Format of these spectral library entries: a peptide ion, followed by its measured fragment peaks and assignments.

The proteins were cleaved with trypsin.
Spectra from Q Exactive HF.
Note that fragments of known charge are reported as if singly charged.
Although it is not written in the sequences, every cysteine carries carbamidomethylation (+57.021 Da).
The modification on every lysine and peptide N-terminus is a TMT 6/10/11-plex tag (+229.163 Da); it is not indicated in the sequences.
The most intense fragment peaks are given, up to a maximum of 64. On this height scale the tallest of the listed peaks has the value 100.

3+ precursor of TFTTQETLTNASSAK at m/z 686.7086
120.081(9) = immonium F
158.093(6) = int. NA-CO
167.082(7)
169.134(4)
173.150(4)
175.156(4)
176.160(5)
186.088(9) = int. NA
187.144(12) = int. TL-CO
188.160(5)
195.077(10)
207.113(4)
212.103(5) = int. TQ-H2O
213.087(9)
215.139(11) = int. TL
216.098(15) = int. TN
230.114(9) = int. TQ
230.170(60) = cleaved tag
240.098(4) = int. QE-H2O
241.082(12)
248.181(4)
258.109(9) = int. QE
287.135(9) = int. TNA
298.176(5)
303.223(4) = a1
303.879(5)
324.119(4)
331.218(24) = b1
331.689(15)
341.146(7)
376.276(66) = y1
386.714(6)
447.313(60) = y2
450.291(5) = a2
478.287(32) = b2
534.345(66) = y3
535.307(5)
551.340(6) = a3
561.324(17) = y9++
579.334(58) = b3
621.377(100) = y4
636.355(9)
644.361(36)
652.386(12) = a4
662.372(29) = b4-H2O
663.315(7)
680.382(55) = b4
692.414(33) = y5
697.408(11)
716.102(5)
734.352(15)
780.445(10) = a5
790.430(15) = b5-H2O
806.458(16) = y6
808.440(56) = b5
891.480(4)
907.505(15) = y7
909.488(14) = a6
920.459(4) = b6-NH3
937.483(65) = b6
994.502(7)
1010.534(5) = a7
1020.522(31) = b7-H2O
1038.531(34) = b7
Posterior probability: 99%